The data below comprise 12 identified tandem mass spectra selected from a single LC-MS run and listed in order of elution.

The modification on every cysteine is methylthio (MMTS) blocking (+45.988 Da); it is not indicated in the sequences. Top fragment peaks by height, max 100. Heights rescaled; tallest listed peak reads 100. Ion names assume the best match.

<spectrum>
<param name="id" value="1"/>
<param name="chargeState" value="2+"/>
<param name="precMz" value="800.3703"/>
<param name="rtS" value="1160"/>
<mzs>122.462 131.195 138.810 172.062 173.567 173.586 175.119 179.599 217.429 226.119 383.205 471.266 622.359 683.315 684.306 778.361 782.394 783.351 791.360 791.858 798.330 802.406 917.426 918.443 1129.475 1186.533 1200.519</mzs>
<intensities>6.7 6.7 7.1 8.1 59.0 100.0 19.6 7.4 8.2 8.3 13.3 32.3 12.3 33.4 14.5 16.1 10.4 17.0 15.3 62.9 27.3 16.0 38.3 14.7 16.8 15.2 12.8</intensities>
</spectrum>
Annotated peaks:
175.119: y1
471.266: y4
802.406: y7
917.426: y8
1186.533: y11
683.315: b6
798.330: b7
1129.475: b10
1200.519: b11
383.205: y3-NH3
791.360: prec-H2O^2
791.858: prec-NH3^2
226.119: QP internal
First choice: REQPGDDTTEAPQR, probability 90%
Modifications: none; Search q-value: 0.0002

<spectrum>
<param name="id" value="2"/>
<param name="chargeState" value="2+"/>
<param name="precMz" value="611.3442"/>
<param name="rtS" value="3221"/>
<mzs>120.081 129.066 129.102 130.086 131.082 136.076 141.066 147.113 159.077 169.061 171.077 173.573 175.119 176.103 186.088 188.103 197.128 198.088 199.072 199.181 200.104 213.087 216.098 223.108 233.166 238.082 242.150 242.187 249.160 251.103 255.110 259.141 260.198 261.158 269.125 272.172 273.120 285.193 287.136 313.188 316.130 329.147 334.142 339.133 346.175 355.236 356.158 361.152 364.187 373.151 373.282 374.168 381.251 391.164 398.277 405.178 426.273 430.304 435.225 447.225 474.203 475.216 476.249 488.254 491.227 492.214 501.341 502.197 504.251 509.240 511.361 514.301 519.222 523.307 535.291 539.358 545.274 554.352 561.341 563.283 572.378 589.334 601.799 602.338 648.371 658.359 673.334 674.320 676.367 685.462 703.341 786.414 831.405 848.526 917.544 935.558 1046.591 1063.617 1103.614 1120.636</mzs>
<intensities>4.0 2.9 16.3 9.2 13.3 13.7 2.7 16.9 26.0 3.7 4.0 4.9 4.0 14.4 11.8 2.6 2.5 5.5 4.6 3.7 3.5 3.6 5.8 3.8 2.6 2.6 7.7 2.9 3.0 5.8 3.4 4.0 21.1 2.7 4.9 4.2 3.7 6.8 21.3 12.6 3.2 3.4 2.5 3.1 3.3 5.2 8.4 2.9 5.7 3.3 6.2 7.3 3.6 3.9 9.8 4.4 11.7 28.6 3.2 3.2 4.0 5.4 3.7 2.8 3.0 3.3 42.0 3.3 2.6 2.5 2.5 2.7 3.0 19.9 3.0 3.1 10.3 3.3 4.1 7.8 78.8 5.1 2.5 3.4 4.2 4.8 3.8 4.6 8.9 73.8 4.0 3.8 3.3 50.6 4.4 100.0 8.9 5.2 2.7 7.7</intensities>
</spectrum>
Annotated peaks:
147.113: y1
260.198: y2
373.282: y3
430.304: y4
501.341: y5
572.378: y6
685.462: y7
848.526: y8
935.558: y9
1063.617: y10
1120.636: y11
159.077: b2
287.136: b3
374.168: b4
129.102: y1-H2O
130.086: y1-NH3
242.187: y2-H2O
917.544: y9-H2O
1046.591: y10-NH3
523.307: y10-H2O^2
1103.614: y11-NH3
141.066: b2-H2O
269.125: b3-H2O
356.158: b4-H2O
519.222: b5-H2O
703.341: b7-H2O
831.405: b9-H2O
131.082: a2
259.141: a3
346.175: a4
602.338: prec-H2O^2
129.066: AG internal
186.088: GQ internal
188.103: QS-CO internal
198.088: QS-H2O internal
200.104: AAG internal
216.098: QS internal
223.108: SY-CO internal
242.150: AGL internal
251.103: SY internal
255.110: GQS-H2O internal
273.120: GQS internal
313.188: LAAG internal
355.236: AGLL internal
364.187: SYL internal
435.225: SYLA internal
136.076: imm(Y)
First choice: TGQSYLAAGLLK, probability 99%
Modifications: none; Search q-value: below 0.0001

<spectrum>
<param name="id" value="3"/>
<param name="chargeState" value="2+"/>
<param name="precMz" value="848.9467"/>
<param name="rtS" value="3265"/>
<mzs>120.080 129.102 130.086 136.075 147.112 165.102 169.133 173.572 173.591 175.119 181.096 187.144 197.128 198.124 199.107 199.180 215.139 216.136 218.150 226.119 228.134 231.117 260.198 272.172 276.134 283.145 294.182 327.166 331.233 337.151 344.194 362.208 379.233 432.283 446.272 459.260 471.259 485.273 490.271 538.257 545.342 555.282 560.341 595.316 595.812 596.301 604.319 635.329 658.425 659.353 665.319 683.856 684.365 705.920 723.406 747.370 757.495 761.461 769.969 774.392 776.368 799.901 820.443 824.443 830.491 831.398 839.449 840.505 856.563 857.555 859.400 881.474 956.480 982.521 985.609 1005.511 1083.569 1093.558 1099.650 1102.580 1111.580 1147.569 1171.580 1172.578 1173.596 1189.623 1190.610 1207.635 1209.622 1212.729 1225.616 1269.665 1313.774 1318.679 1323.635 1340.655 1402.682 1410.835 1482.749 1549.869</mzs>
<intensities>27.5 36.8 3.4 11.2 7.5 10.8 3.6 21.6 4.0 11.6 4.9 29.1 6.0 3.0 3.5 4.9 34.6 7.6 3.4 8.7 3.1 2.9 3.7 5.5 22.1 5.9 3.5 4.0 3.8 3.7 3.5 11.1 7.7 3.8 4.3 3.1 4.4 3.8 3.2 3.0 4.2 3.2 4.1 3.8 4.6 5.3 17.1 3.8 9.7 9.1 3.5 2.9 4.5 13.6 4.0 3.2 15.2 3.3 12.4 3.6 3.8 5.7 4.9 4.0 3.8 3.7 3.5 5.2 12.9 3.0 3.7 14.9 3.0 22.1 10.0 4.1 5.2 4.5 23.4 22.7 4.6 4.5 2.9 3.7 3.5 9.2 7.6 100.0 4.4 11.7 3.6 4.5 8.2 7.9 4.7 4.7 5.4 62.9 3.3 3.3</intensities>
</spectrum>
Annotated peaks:
147.112: y1
218.150: y2
331.233: y3
432.283: y4
560.341: y5
723.406: y6
824.443: y7
881.474: y8
982.521: y9
1207.635: y11
604.319: y11^2
1482.749: y13
215.139: b2
362.208: b3
490.271: b4
129.102: y1-H2O
130.086: y1-NH3
1093.558: y10-NH3
1189.623: y11-H2O
1190.610: y11-NH3
595.316: y11-H2O^2
595.812: y11-NH3^2
1318.679: y12-NH3
659.353: y12-H2O^2
197.128: b2-H2O
344.194: b3-H2O
956.480: b9-H2O
187.144: a2
198.124: QP-CO internal
226.119: QP internal
276.134: FQ internal
327.166: PQT internal
120.080: imm(F)
136.075: imm(Y)
First choice: TLFQPQTGTYQTLAK, probability 99%
Modifications: none; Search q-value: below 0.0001

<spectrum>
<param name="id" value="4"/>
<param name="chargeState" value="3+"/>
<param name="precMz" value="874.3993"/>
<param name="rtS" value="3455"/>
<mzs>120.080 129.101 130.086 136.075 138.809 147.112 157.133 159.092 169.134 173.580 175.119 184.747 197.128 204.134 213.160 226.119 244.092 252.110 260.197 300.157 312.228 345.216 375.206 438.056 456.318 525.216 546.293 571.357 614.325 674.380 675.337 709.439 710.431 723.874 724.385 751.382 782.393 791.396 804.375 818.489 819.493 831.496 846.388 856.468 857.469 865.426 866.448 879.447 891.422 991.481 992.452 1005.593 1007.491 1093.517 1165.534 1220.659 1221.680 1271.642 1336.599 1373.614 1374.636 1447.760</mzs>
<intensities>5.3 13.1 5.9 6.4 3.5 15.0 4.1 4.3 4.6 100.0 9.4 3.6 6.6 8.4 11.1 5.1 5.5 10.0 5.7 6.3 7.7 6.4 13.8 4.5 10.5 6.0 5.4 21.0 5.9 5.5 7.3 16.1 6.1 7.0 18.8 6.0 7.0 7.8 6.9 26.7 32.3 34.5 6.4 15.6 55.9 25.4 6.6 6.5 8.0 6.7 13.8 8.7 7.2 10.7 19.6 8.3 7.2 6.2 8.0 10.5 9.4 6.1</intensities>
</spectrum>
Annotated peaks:
147.112: y1
204.134: y2
546.293: y6
675.337: y7
804.375: y8
891.422: y9
992.452: y10
1093.517: y11
226.119: b2
129.101: y1-H2O
130.086: y1-NH3
525.216: b5-NH3
751.382: b7-NH3
879.447: b8-H2O
First choice: QPANMILETGQESETTSEEAGDVGK, probability 90%
Modifications: none; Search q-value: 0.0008

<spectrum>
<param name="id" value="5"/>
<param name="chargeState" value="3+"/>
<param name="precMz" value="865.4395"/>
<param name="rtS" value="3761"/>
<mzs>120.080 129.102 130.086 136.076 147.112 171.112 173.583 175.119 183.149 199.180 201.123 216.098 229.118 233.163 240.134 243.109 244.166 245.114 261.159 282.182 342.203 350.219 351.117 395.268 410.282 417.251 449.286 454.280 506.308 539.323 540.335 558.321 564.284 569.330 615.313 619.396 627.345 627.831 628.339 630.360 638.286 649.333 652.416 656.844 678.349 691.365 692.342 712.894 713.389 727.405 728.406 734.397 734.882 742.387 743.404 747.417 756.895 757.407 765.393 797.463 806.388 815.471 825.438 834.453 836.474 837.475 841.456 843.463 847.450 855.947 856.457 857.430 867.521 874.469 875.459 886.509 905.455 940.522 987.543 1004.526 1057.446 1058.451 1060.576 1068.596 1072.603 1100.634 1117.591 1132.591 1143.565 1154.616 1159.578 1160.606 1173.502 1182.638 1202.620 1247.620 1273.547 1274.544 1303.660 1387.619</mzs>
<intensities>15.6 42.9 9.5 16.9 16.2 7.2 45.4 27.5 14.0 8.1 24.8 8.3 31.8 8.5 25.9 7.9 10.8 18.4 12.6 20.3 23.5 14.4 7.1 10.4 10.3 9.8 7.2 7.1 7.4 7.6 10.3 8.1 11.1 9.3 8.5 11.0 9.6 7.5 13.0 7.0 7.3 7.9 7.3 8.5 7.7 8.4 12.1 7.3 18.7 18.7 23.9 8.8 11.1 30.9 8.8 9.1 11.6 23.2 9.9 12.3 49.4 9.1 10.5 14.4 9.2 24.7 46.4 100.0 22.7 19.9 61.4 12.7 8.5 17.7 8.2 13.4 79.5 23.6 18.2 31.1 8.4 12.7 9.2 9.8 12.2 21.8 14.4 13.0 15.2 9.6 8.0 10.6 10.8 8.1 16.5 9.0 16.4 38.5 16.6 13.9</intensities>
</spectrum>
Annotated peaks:
175.119: y1
417.251: y3
564.284: y4
692.342: y5
806.388: y6
905.455: y7
1004.526: y8
1132.591: y9
539.323: b5
815.471: b7
886.509: b8
742.387: y6-CH4SO
841.456: y7-CH4SO
940.522: y8-CH4SO
1182.638: y10-CH4SO
240.134: b2-H2O
261.159: b5-H2O^2
797.463: b7-H2O
395.268: PLAL internal
120.080: imm(F)
136.076: imm(Y)
First choice: EKPLALYAFSNNNQVVNQM[Oxidation]LER, probability 99%
Modifications: oxidation on M19; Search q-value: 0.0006
Looks chimeric with: APLKPYPVPTSDNILIQEQTQLK (3+), giving y1 147.112, b3 282.182, b4 410.282, y7 874.469, y9 1100.634

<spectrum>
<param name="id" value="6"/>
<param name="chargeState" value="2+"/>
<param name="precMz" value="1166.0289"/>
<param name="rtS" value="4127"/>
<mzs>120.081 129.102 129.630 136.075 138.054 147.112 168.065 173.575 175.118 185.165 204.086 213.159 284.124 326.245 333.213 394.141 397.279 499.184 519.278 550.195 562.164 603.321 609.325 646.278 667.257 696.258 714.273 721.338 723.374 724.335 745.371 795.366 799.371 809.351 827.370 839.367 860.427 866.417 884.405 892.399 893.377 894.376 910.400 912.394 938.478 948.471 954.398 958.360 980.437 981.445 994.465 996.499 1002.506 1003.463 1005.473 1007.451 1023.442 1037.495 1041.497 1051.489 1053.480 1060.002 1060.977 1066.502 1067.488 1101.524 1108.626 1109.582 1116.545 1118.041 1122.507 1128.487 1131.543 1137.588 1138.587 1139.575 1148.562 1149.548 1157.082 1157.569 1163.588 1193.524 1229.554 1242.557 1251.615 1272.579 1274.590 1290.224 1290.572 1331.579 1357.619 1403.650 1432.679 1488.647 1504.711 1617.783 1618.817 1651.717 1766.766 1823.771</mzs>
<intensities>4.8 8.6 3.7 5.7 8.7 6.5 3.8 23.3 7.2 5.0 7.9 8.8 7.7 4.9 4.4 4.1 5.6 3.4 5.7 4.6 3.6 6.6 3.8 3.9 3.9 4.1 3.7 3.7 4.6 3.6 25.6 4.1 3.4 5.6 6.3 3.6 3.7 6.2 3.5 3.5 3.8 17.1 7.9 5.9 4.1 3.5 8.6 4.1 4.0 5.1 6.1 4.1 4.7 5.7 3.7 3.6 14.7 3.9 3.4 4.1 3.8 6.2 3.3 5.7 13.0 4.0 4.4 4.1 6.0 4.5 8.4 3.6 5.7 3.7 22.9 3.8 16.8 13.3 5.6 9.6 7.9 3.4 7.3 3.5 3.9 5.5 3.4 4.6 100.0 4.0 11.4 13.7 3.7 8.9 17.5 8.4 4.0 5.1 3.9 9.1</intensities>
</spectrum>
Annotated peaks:
147.112: y1
333.213: y3
519.278: y5
745.371: y7
894.376: y8
1193.524: y11
1290.572: y12
1403.650: y13
1504.711: y14
1617.783: y15
499.184: b4
714.273: b6
827.370: b7
1041.497: b9
129.102: y1-H2O
1272.579: y12-H2O
394.141: b3-H2O
696.258: b6-H2O
809.351: b7-H2O
910.400: b8-H2O
799.371: a7
284.124: PEG internal
136.075: imm(Y)
First choice: YTM[Oxidation]SSQLTLPAVECPEGESVK, probability 99%
Modifications: oxidation on M3; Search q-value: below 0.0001

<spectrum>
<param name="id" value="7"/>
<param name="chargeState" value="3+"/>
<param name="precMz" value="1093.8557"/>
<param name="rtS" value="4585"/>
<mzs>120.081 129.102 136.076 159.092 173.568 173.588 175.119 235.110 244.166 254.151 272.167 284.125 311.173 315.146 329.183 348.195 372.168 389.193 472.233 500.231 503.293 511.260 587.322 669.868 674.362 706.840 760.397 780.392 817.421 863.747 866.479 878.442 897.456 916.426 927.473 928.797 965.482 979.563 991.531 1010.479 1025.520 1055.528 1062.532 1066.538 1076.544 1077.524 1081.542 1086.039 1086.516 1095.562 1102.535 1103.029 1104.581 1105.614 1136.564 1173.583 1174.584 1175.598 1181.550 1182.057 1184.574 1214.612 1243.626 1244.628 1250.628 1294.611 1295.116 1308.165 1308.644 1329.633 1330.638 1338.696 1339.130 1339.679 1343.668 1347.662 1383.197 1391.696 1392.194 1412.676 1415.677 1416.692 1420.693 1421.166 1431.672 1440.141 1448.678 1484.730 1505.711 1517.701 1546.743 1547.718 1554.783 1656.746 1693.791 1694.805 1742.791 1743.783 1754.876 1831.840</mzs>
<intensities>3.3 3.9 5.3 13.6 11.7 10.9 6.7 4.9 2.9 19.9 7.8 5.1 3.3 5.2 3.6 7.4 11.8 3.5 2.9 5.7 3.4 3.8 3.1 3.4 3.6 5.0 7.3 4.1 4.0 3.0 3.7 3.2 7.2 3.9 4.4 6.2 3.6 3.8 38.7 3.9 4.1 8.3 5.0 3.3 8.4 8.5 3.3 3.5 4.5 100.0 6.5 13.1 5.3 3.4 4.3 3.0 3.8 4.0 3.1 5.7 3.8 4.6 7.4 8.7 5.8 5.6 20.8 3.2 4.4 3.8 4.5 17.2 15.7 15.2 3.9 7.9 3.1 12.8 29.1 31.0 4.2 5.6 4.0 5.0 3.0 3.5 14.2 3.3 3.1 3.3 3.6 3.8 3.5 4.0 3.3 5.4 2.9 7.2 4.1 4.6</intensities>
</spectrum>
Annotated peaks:
175.119: y1
272.167: y2
760.397: y7
897.456: y8
1025.520: y9
1243.626: y11
1415.677: y13
1546.743: y14
1693.791: y15
1102.535: y19^2
1181.550: y21^2
1294.611: y23^2
1076.544: b11
1173.583: b12
1329.633: y24-NH3^2
254.151: b3-H2O
587.322: b6-H2O
674.362: b7-H2O
1295.116: b24-H2O^2
1339.130: b25-NH3^2
244.166: a3
120.081: imm(F)
136.076: imm(Y)
1103.029: y19^2 isotope
1174.584: b12 isotope
1182.057: y21^2 isotope
1244.628: y11 isotope
1416.692: y13 isotope
1694.805: y15 isotope
First choice: GTLIGYSPEGTPLYHFMGDAFQHSSQSVPR, probability 90%
Modifications: none; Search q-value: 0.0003

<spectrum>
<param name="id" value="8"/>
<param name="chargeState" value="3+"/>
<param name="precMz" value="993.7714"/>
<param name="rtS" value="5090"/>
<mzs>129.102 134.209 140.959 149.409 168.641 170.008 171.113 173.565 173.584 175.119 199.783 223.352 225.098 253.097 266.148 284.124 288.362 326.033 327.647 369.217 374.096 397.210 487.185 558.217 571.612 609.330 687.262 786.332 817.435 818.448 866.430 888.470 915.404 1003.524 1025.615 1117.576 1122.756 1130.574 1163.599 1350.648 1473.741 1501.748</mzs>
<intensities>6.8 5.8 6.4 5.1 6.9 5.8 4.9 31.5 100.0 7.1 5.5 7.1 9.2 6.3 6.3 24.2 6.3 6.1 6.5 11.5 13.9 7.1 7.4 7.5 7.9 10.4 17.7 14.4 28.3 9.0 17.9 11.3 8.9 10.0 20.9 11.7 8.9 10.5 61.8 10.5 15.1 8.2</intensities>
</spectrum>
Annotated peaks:
609.330: y5
866.430: y8
1163.599: y11
225.098: b2
374.096: b3
487.185: b4
558.217: b5
687.262: b6
786.332: b7
129.102: y1-H2O
173.584: y3-NH3^2
284.124: PAD internal
369.217: PSLA internal
397.210: PADL internal
First choice: SHCIAEVENDEM[Oxidation]PADLPSLAADFVESK, probability 90%
Modifications: oxidation on M12; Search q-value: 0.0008

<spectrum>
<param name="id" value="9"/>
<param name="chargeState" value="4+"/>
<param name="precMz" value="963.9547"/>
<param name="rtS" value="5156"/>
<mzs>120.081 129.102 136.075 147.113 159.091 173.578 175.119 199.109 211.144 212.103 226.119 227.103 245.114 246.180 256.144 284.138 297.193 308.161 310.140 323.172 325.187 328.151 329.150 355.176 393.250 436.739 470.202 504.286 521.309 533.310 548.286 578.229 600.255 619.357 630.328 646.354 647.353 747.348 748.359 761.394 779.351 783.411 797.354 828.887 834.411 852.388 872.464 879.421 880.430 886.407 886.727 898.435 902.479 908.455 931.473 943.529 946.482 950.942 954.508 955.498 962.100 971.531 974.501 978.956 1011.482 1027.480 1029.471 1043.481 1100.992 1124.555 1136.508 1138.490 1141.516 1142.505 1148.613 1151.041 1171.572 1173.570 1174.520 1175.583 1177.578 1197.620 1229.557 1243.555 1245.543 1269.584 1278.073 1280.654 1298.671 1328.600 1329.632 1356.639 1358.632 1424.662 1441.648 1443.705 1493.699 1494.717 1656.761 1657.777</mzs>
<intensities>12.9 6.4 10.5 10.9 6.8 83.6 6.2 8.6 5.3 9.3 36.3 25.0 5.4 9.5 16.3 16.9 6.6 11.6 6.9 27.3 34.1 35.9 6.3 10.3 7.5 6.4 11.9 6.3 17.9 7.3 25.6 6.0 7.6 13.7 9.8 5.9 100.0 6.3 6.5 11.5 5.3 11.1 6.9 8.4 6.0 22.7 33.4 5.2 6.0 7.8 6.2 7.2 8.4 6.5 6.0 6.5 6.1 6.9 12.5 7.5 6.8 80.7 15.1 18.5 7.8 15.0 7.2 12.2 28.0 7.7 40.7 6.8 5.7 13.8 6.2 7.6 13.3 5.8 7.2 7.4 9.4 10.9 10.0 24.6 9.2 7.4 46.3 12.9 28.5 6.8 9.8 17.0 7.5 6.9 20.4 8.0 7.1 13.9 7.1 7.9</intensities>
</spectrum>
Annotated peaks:
147.113: y1
246.180: y2
393.250: y3
521.309: y4
783.411: y6
898.435: y7
1027.480: y8
1142.505: y9
1243.555: y10
1356.639: y11
1493.699: y12
747.348: y12^2
1656.761: y13
828.887: y13^2
978.956: y17^2
1043.481: y18^2
1100.992: y19^2
1136.508: y20^2
1229.557: y21^2
1278.073: y22^2
852.388: y22^3
1328.600: y23^2
1441.648: y25^2
212.103: b2
325.187: b3
647.353: b6
872.464: b8
971.531: b9
1197.620: b11
1298.671: b12
129.102: y1-H2O
504.286: y4-NH3
880.430: y7-H2O
308.161: b3-NH3
630.328: b6-NH3
954.508: b9-NH3
1280.654: b12-H2O
1657.777: b30-H2O^2
297.193: a3
619.357: a6
199.109: TP internal
211.144: PL internal
226.119: PQ internal
227.103: PE internal
256.144: PW-CO internal
284.138: PW internal
310.140: PET-H2O internal
323.172: PPQ internal
328.151: PET internal
355.176: PWA internal
470.202: PWAD internal
533.310: PLPPQ internal
548.286: PPQPQ internal
120.081: imm(F)
136.075: imm(Y)
159.091: imm(W)
First choice: NPLPPQPQVPETPWADEGGSVYHLTDEDFDQFVK, probability 99%
Modifications: none; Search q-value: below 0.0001

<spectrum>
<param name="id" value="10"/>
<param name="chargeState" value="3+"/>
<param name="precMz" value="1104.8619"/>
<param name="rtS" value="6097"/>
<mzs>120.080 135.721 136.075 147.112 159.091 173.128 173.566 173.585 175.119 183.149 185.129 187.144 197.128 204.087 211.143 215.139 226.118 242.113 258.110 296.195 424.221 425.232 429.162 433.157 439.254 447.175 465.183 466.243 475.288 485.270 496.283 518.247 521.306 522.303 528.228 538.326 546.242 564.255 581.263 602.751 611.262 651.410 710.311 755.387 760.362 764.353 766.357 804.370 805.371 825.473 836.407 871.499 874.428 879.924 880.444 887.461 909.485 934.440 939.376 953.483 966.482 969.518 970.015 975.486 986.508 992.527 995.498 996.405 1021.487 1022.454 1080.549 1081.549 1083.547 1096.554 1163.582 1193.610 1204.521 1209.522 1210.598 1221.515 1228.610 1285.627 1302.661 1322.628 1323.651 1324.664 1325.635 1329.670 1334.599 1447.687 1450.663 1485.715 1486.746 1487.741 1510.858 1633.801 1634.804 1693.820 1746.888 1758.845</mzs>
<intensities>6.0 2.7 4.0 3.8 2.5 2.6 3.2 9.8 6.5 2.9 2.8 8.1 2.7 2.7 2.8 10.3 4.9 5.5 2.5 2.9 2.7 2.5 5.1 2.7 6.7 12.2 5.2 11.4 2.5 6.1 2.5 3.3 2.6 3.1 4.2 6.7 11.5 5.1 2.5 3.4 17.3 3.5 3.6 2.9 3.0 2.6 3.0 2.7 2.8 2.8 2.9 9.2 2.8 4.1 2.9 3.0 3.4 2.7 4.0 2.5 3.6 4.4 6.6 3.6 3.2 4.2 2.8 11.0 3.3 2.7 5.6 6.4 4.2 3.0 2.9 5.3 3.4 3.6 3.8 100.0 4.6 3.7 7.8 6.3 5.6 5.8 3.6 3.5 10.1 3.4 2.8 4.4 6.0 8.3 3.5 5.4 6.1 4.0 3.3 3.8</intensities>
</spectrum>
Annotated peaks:
175.119: y1
466.243: y4
581.263: y5
710.311: y6
939.376: y9
996.405: y10
1221.515: y12
611.262: y12^2
1334.599: y13
1447.687: y14
215.139: b2
465.183: b4
564.255: b5
887.461: b8
602.751: y12-NH3^2
197.128: b2-H2O
447.175: b4-H2O
546.242: b5-H2O
1083.547: b10-H2O
187.144: a2
183.149: PI-CO internal
211.143: PI internal
226.118: PQ internal
439.254: PIID internal
538.326: PIIDV internal
651.410: PIIDVI internal
136.075: imm(Y)
First choice: TICTVPIIDVISGNTYEIIPQGGGDEDGYAR, probability 90%
Modifications: only the fixed ones; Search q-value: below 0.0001

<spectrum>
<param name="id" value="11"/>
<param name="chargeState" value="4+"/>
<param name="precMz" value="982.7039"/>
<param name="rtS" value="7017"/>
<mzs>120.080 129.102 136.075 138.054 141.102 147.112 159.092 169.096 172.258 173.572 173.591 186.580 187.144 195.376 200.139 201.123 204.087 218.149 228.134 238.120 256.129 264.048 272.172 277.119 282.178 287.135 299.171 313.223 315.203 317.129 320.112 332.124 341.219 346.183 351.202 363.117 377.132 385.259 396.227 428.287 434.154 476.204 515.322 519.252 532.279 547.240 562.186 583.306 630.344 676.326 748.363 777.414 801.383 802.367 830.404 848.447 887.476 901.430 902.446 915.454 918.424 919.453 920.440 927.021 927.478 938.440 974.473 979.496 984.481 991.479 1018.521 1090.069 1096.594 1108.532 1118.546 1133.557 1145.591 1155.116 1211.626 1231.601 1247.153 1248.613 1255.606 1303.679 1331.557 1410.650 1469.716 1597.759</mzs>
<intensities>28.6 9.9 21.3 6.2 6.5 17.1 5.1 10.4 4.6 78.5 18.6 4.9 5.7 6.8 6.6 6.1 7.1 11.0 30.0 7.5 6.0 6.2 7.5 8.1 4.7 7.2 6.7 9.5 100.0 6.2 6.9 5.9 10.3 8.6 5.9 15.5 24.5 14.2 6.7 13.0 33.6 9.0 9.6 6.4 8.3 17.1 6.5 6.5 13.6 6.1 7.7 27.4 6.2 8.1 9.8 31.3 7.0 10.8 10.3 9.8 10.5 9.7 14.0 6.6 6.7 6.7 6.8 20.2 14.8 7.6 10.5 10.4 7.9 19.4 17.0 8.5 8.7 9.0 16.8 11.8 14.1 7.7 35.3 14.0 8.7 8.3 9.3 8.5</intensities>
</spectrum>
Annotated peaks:
147.112: y1
218.149: y2
315.203: y3
428.287: y4
515.322: y5
630.344: y6
777.414: y7
848.447: y8
979.496: y9
1108.532: y10
1255.606: y11
1469.716: y13
228.134: b2
377.132: b3
476.204: b4
547.240: b5
802.367: b8
915.454: b9
129.102: y1-H2O
201.123: y2-NH3
676.326: y12-NH3^2
200.139: a2
141.102: AP-CO internal
169.096: AP internal
238.120: PGT-H2O internal
256.129: PGT internal
264.048: NC internal
277.119: FE internal
287.135: GQT internal
317.129: MGQ internal
320.112: CVA internal
363.117: NCV internal
434.154: NCVA internal
532.279: PGTIY internal
120.080: imm(F)
136.075: imm(Y)
First choice: INCVAPGTIYSQTAVDNYGEMGQTLFEMAFDSIPAK, probability 99%
Modifications: only the fixed ones; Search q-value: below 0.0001

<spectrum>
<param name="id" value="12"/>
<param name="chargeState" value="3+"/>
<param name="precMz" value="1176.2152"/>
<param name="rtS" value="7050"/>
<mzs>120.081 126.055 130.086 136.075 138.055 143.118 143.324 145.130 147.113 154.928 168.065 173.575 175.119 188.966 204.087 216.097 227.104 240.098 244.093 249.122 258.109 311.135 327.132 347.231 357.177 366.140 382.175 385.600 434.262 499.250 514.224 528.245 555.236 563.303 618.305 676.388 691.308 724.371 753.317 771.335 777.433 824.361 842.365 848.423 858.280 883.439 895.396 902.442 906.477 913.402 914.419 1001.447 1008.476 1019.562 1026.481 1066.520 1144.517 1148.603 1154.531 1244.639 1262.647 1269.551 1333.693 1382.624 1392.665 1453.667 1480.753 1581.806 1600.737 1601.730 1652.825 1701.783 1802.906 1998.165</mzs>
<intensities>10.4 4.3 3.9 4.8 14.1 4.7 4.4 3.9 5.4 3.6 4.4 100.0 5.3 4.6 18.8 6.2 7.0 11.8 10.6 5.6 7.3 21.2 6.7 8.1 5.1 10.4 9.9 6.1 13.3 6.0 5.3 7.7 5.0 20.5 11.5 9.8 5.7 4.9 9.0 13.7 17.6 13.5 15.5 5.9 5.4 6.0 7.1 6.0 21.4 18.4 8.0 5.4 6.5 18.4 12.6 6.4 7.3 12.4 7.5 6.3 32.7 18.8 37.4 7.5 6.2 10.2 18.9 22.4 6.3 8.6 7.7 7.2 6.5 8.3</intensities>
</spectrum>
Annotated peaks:
147.113: y1
347.231: y3
434.262: y4
563.303: y5
676.388: y6
777.433: y7
906.477: y8
1019.562: y9
1148.603: y10
1262.647: y11
1333.693: y12
1480.753: y13
1581.806: y14
1652.825: y15
258.109: b2
528.245: b5
771.335: b8
842.365: b9
913.402: b10
1026.481: b11
1154.531: b12
130.086: y1-NH3
1244.639: y11-H2O
240.098: b2-H2O
311.135: b3-H2O
382.175: b4-H2O
753.317: b8-H2O
824.361: b9-H2O
895.396: b10-H2O
1008.476: b11-H2O
216.097: QS internal
244.093: DQ internal
249.122: TF internal
357.177: QLD internal
120.081: imm(F)
First choice: EQAAQGDAAALQSQLDQCATFANEIETIESSLK, probability 99%
Modifications: only the fixed ones; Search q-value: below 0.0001
Looks chimeric with: DFPEYTFAIADEEDYATEVK (2+), giving y11 1269.551, y12 1382.624, y13 1453.667, y14 1600.737, y15 1701.783

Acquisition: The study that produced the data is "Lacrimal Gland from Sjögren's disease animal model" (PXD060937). Organism(s): Mus musculus. The study compares the lacrimal gland proteome of a mouse model of Sjögren's disease and aqueous-deficient dry eye with wild-type control mice. Lacrimal glands from 38-week-old male NOD-derived NOR/LtJ mice and age- and sex-matched BALB/c controls were analysed by label-free quantitative proteomics. Recorded for this sample: material: lacrimal gland; strain: BALB/c; health: healthy control; time: 38 weeks of age; extract: urea lysate, S-Trap tryptic digest. Digestion was done with trypsin. Acquisition: HCD on Orbitrap Fusion ETD.